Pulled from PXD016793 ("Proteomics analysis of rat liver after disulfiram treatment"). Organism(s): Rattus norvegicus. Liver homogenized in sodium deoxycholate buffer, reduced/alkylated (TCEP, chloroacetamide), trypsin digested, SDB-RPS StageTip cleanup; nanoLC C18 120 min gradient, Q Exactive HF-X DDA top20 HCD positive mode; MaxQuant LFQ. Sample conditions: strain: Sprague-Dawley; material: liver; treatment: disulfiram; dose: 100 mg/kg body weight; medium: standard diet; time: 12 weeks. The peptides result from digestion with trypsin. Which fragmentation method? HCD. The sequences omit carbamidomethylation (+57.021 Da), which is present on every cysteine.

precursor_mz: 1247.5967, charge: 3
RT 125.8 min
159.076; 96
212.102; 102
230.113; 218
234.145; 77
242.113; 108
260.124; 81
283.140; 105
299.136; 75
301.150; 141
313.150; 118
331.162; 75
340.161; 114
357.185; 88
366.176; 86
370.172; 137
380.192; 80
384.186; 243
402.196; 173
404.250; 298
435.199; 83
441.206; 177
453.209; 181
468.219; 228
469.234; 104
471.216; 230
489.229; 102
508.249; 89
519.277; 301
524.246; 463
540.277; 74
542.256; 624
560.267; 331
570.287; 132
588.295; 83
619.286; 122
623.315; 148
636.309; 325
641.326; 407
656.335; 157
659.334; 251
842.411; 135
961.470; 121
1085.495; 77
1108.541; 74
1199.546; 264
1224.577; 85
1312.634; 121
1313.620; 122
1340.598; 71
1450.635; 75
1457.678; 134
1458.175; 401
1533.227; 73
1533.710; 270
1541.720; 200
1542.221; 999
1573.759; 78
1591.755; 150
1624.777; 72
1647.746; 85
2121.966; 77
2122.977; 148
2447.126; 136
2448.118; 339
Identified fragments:
234.145 → y2 +SK
404.250 → y4 +AV
519.277 → y5 +D
656.335 → y6 +H
842.411 → y7 +W
1085.495 → y9 +NE
1199.546 → y10 +N
1312.634 → y11 +I
2121.966 → y17
2447.126 → y20 +PEV
1457.678 → y24^2+
1541.720 → y26^2+ +PA
159.076 → b2 +SA
230.113 → b3 +A
301.150 → b4 +A
402.196 → b5 +T
489.229 → b6 +S
560.267 → b7 +A
659.334 → b8 +V
212.102 → b3-18
283.140 → b4-18
384.186 → b5-18
471.216 → b6-18
542.256 → b7-18
641.326 → b8-18
242.113 → int ATS-18
260.124 → int ATS
331.162 → int AATS
340.161 → int PNQ
380.192 → int PAPN
468.219 → int PNQQ
508.249 → int PAPNQ
636.309 → int PAPNQQ
1458.175 → y24^2+ isotope
2122.977 → y17 isotope
2448.118 → y20 isotope
Top candidate: SAAATSAVPAPNQQPEVFCNQIFINNEWHDAVSK - near certain
Elemental formula: C164H246N46O53S
Share of listed intensity explained: 62%
Bonds covered: 18 of 33
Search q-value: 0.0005